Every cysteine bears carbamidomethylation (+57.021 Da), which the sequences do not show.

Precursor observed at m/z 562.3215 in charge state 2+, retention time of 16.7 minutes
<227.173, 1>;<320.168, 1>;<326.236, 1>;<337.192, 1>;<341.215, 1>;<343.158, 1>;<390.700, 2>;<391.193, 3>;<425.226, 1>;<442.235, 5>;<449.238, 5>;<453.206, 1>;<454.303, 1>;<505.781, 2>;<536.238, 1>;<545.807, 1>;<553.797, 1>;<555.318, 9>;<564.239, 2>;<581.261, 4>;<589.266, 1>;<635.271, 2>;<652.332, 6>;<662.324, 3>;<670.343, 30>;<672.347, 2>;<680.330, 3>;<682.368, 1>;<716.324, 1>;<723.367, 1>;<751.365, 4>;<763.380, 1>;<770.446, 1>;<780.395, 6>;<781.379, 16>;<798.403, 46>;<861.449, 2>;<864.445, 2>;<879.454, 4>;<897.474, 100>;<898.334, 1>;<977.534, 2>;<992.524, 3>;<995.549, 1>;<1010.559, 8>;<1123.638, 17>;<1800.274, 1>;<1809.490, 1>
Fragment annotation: y4 at 442.24, y5 at 555.32, y6 at 670.34, y7 at 798.40, y8 at 897.47, y8^2 at 449.24, y9 at 1010.56, y9^2 at 505.78, b2 at 227.17, b3 at 326.24, b4 at 454.30, b9 at 977.53, y6-H2O at 652.33, y7-H2O at 780.40, y7-NH3 at 781.38, y7-H2O^2 at 390.70, y7-NH3^2 at 391.19, y8-H2O at 879.45, y9-H2O at 992.52, p at 1123.64, IVQ internal at 341.22, VQD internal at 343.16, DLSH internal at 453.21
Shortlist:
#1 LIVQDLSHAK, 0.99
Modifications: none; Backbone bonds with an ion: 7 of 9; Protein: O-methyltransferase C-terminal domain-containing protein (PDIGIT_LOCUS4774, A0A9W4UBK7); Location: 233-242; Protein's organism: Periconia digitata; Measured neutral mass: 1122.628 Da; Order taken from the database: S7-A9

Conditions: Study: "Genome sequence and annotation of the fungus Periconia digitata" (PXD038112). Sampled organism(s): Periconia digitata. The sample: strain: Y3 (CNCM I-4278); material: mycelium. Protease for the digest: trypsin. Data were collected on timsTOF Pro.